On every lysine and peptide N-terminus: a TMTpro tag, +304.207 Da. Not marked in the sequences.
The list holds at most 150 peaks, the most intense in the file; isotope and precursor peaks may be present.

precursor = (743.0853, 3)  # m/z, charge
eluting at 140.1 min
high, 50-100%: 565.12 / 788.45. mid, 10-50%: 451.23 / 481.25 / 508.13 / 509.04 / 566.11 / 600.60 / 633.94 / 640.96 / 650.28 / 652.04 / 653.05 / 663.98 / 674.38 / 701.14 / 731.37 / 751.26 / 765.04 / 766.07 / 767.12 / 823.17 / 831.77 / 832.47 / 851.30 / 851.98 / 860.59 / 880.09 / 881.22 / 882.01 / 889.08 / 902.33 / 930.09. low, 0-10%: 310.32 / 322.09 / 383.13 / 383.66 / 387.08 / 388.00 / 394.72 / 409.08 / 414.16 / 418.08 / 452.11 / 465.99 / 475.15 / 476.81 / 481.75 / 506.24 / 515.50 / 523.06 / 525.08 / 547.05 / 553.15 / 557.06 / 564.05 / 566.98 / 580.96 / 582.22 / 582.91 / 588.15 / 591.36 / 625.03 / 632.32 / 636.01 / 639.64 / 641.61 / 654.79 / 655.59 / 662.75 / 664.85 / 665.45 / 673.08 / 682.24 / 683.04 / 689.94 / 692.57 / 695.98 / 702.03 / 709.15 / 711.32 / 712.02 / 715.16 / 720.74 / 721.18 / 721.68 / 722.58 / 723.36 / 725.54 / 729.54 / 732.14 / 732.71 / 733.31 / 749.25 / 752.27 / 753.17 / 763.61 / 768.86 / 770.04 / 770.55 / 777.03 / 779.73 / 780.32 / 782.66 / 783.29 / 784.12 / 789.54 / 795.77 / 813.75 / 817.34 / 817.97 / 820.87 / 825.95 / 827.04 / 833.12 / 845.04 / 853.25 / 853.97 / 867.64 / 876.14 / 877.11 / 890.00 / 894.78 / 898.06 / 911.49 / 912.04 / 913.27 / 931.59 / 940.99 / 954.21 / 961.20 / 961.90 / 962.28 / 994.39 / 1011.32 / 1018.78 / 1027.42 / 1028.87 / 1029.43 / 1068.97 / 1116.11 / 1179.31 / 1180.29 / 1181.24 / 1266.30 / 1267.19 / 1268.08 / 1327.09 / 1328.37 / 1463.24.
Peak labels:
| m/z | ion |
|---|---|
| 451.23 | y(1) +K |
| 508.13 | y(2) +G |
| 565.12 | y(3) +G |
| 765.04 | y(5) +LS |
| 383.13 | y(5)^2 |
| 481.25 | y(7)^2 +PV |
| 674.38 | y(11)^2 |
| 418.08 | b(1) +I |
| 751.26 | b(4) +YAV |
| 1179.31 | b(8) |
| 1266.30 | b(9) +S |
| 633.94 | b(9)^2 |
| 831.77 | b(13)^2 |
| 860.59 | b(14)^2 +G |
| 889.08 | b(15)^2 +G |
| 851.30 | b(14)-H2O^2 |
| 652.04 | y(4) or b(3) |
| 788.45 | y(13)^2 or b(12)^2 |
| 880.09 | b(15)-H2O^2 or b(5) |
| 452.11 | y(1) 13C |
| 509.04 | y(2) 13C |
| 566.11 | y(3) 13C |
| 752.27 | b(4) 13C |
First choice: IYAVEPSDSPVLSGGK
Estimated probability: 0.99
PTMs: only the fixed ones
Molecular formula: C88[13C]14H165N19[15N]4O31
Calculated mass: 2226.2393 Da
Intensity explained: 45%
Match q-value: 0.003
Measured neutral mass: 2226.234 Da

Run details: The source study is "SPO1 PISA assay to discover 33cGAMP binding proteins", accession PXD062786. Source organism: Bacillus phage SPO1. Conditions of this sample: material: phage-infected cell lysate; extract: soluble protein after heat treatment (PISA); multiplexed conditions: buffer control, 3′3′-cGAMP 200 µM, 3′3′-cGG 200 µM; heat gradient 48–58 °C. Cleavage enzyme: trypsin. Fragmentation: CID; instrument: Orbitrap Eclipse. Fragment m/z values are accurate only to about 0.5.